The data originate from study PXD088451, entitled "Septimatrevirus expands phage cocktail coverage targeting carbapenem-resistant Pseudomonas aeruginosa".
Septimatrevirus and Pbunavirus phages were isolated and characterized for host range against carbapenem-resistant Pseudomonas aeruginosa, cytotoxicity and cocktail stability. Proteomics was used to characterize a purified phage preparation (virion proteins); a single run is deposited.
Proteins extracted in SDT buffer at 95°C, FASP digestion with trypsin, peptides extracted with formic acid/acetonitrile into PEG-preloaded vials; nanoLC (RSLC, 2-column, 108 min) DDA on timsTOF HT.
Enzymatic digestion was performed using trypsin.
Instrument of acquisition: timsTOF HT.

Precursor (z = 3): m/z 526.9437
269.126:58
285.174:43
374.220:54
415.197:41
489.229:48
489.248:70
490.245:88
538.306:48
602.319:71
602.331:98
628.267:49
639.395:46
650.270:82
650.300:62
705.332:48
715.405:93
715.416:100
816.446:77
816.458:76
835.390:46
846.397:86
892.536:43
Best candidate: TGVDNYLTLLDAQR
Posterior probability: 90%
Modified residues: none
Theoretical neutral mass: 1577.8049 Da
Error: +2.7 ppm
Neutral mass: 1577.809 Da
Peaks accounted for: 374.220 [y3], 489.248 [y4], 538.306 [y9-NH3++], 602.331 [y5], 650.270 [b6], 715.405 [y6], 816.458 [y7], 846.397 [b8-H2O]